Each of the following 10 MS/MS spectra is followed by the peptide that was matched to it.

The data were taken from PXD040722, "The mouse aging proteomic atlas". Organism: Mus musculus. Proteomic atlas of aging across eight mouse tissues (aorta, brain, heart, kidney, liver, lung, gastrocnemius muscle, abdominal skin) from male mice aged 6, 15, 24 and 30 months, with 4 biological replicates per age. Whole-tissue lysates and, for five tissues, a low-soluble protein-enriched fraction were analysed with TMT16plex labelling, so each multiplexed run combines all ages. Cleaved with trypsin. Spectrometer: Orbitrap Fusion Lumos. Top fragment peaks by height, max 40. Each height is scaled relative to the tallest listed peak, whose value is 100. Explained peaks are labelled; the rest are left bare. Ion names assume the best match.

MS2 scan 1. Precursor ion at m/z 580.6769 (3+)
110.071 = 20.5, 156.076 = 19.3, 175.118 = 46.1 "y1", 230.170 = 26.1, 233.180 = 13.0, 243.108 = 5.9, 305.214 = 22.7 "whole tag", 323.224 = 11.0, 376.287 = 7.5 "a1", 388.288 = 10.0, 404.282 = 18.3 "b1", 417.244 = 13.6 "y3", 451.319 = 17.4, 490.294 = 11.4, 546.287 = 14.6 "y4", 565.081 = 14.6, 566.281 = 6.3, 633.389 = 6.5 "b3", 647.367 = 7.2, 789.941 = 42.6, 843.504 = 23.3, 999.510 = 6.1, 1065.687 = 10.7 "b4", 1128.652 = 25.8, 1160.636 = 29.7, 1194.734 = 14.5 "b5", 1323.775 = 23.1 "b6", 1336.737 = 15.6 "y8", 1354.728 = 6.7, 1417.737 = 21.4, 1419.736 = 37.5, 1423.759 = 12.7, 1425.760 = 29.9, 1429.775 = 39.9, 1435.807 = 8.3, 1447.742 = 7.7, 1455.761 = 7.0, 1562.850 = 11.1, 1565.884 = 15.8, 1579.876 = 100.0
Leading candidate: (tmtpro)-VTQK(tmtpro)EELER
P(correct): 99%

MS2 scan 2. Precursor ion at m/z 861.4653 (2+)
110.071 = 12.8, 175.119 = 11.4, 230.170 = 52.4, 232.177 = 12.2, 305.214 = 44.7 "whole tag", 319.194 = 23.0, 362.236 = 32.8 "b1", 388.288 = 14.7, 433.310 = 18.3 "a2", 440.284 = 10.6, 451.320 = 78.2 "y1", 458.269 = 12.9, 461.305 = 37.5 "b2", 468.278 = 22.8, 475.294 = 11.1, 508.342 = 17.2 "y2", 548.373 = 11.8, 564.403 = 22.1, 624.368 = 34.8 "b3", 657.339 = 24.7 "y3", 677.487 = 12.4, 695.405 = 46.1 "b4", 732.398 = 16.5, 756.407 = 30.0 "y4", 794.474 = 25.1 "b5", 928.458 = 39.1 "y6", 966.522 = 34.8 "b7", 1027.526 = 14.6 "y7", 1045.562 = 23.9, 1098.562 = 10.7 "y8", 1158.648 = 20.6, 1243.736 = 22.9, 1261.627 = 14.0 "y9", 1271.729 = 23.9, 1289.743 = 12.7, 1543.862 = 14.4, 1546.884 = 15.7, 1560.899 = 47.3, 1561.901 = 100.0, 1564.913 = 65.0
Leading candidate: [+304.2071]-GVYAVGDVC[+45.9877]GK[+304.2071]
P(correct): 90%

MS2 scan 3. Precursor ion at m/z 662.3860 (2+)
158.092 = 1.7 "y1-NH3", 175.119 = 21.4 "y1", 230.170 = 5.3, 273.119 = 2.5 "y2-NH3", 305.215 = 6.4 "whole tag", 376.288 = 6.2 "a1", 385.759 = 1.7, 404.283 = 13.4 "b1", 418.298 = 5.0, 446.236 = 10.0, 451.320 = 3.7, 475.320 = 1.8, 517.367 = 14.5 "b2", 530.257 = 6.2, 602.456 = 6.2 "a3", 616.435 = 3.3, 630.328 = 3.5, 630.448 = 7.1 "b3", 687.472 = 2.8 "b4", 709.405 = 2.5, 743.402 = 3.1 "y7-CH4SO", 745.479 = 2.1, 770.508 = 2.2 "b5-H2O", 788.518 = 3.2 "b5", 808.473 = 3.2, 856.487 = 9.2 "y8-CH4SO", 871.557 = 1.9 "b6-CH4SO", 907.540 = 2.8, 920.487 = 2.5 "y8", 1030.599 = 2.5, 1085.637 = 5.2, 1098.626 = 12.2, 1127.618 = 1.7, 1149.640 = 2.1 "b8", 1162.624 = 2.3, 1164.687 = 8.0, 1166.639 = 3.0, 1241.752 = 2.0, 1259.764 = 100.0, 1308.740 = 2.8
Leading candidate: (tmtpro)-VLIGTM(ox)VDR
P(correct): 99%

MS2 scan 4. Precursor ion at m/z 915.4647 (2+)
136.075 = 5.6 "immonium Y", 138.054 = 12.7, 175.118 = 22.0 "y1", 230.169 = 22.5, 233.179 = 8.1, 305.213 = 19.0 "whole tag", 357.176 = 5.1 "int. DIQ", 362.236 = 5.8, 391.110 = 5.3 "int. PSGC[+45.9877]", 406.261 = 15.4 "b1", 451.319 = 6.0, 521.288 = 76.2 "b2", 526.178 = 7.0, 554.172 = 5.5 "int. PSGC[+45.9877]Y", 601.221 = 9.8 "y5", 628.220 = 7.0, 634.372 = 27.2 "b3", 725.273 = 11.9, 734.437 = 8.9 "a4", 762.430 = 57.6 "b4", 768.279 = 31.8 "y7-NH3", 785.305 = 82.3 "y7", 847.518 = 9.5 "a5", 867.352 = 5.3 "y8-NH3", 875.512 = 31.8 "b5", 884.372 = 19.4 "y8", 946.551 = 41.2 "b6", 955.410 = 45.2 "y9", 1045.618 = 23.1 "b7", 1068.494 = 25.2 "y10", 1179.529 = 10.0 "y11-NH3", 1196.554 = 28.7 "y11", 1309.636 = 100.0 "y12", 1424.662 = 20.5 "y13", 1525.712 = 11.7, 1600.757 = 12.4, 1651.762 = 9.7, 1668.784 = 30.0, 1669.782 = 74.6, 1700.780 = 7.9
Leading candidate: [+304.2071]-TDIQIAVPSGC[+45.9877]YGR
P(correct): 90%

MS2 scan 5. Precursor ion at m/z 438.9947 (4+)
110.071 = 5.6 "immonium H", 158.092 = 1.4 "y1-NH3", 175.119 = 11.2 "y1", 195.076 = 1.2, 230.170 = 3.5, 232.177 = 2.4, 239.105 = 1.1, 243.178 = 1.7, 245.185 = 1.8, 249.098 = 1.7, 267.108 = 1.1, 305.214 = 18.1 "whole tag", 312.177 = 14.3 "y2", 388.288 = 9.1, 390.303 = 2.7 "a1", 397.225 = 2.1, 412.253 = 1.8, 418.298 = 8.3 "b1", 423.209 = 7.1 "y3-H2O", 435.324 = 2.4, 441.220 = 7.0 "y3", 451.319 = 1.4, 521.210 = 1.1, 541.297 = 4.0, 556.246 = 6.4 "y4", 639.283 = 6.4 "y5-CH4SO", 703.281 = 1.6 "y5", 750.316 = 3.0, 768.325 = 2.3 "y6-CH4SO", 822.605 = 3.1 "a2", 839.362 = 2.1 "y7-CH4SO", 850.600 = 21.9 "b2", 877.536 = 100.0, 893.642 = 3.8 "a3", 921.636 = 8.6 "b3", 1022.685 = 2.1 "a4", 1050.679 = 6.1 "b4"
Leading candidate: (tmtpro)-LK(tmtpro)AEM(ox)DEHR
P(correct): 99%

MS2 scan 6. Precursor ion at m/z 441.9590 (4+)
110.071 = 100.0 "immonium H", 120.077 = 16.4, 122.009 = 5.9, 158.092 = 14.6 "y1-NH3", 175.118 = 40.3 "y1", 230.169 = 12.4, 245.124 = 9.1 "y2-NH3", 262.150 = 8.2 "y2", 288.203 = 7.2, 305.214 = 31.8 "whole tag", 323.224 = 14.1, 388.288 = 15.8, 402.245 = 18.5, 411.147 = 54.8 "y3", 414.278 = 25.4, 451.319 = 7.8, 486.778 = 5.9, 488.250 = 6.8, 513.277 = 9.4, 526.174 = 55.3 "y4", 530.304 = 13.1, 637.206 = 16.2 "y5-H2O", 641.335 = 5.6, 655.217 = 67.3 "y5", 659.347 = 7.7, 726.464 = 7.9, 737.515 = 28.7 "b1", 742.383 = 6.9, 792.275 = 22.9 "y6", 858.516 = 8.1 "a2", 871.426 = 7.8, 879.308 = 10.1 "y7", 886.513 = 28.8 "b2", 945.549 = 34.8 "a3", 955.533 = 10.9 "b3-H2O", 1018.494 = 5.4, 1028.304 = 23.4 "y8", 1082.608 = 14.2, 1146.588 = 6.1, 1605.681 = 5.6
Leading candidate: [+304.2071]-K[+304.2071]C[+45.9877]SHEDC[+45.9877]SR
P(correct): 90%

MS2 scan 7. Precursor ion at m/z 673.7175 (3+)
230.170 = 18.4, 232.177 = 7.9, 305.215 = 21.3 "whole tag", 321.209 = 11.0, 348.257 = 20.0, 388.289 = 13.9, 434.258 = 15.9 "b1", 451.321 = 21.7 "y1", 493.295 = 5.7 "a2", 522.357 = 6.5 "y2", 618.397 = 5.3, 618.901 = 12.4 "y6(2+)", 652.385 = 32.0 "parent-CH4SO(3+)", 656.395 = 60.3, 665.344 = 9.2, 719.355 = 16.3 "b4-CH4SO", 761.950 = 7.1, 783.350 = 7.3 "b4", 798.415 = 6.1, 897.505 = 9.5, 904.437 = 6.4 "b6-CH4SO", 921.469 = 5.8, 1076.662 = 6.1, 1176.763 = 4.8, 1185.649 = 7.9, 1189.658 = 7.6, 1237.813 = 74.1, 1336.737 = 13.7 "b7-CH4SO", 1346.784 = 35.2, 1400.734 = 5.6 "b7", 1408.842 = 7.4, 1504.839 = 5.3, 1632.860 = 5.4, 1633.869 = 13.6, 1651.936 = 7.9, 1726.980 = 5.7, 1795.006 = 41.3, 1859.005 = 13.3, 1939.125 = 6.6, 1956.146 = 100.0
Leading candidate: (tmtpro)-ESM(ox)DANK(tmtpro)PAK(tmtpro)
P(correct): 90%

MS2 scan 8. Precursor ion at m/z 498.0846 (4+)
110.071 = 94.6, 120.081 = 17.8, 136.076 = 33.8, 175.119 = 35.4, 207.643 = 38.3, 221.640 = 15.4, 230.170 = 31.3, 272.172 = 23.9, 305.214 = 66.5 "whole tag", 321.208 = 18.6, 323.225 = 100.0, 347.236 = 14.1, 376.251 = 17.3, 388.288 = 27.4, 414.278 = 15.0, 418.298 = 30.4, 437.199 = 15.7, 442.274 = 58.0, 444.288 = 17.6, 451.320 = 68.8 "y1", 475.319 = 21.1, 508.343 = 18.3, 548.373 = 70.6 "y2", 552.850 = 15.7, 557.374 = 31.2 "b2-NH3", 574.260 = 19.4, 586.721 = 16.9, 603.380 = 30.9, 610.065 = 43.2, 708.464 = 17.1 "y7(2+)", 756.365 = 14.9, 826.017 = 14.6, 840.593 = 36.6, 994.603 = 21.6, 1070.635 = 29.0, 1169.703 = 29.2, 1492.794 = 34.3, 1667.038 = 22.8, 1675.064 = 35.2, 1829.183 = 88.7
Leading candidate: (tmtpro)-RLPPIQK(tmtpro)PK(tmtpro)
P(correct): 90%

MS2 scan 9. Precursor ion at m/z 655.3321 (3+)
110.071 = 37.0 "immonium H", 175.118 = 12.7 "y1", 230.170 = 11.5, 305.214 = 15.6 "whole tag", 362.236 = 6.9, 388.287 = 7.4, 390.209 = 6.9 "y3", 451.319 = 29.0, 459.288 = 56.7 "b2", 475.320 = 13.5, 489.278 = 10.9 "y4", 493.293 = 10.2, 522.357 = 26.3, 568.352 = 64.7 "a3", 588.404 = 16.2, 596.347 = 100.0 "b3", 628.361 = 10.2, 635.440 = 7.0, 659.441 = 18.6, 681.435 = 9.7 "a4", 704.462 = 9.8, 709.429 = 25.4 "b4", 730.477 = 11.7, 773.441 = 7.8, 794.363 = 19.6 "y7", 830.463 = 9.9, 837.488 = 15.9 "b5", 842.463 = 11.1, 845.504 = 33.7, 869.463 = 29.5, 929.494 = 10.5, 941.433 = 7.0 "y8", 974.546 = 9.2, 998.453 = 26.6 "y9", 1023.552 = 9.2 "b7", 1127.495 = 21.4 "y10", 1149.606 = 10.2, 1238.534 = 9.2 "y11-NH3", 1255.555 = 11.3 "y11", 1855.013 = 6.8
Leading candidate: [+304.2071]-PGHLQEGFGC[+45.9877]VVTNR
P(correct): 90%

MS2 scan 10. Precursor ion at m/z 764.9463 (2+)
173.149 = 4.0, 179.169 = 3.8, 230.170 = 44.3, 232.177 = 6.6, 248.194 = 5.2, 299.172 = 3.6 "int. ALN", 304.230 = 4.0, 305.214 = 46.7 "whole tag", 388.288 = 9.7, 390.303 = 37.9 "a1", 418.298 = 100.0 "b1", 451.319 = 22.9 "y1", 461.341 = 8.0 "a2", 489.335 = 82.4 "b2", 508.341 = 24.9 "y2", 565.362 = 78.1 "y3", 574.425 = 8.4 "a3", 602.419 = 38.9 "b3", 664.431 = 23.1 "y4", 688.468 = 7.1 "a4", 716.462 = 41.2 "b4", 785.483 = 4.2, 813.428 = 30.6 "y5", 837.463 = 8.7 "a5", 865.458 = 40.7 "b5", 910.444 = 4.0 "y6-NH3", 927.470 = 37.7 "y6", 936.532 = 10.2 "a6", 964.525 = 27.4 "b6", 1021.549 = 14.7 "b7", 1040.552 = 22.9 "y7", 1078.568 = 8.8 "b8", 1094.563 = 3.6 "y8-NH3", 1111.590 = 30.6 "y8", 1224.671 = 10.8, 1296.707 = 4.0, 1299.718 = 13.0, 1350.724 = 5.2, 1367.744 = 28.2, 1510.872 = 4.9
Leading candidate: [+304.2071]-LALNC[+45.9877]VGGK[+304.2071]
P(correct): 90%